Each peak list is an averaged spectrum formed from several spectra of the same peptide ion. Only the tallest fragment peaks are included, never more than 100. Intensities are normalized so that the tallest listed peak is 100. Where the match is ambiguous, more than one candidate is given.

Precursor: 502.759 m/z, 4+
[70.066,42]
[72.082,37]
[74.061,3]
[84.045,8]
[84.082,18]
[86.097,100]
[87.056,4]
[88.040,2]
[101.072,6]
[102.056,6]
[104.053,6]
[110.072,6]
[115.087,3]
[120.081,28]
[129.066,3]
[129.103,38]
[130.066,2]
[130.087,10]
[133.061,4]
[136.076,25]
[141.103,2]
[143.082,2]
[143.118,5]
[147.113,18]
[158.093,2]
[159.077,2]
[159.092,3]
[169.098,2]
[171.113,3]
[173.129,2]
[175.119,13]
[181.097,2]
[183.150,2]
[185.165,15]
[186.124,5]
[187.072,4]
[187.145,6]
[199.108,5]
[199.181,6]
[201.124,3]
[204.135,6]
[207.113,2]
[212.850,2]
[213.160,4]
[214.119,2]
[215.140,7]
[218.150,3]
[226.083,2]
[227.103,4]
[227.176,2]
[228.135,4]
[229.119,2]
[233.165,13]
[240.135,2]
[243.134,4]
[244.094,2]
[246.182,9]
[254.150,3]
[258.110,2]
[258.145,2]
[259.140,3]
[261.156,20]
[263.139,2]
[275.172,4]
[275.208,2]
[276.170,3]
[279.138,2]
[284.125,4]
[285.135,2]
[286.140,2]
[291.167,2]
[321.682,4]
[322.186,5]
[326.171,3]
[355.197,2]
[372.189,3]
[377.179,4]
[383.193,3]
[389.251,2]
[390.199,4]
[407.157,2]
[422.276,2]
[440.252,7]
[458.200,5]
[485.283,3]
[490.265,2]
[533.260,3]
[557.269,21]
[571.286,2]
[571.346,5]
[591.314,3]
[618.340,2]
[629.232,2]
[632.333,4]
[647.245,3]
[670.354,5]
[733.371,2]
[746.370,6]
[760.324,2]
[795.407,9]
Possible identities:
  VARDDLPEGVYNEQFKK (90%)
PTMs: none
What each peak is:
immonium P	70.066
immonium V	72.082
y1++	74.061
immonium E-H2O	84.045
immonium K-NH3	84.082
immonium L/I	86.097
immonium N	87.056
immonium D	88.040
immonium Q	101.072
immonium E	102.056
immonium F	120.081
y1-H2O	129.103
y1-NH3	130.087
immonium Y	136.076
a2	143.118
y1	147.113
internal-EG-CO	159.077
b2	171.113
internal-EG	187.072
internal-PE-CO	199.108
internal-DL-CO	201.124
internal-NE-H2O	226.083
internal-PE	227.103
internal-DL	229.119
internal-NE	244.094
internal-EQ	258.110
internal-VY	263.139
y2	275.208
internal-FK	276.170
b5++	279.138
internal-PEG	284.125
internal-EGV	286.140
internal-DLP	326.171
internal-VYN	377.179
internal-PEGV	383.193
internal-YNE	407.157
y3	422.276
internal-ARDD	458.200
b5	557.269
b6	670.354

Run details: The sample was prepared from Escherichia coli. Fragmentation | HCD.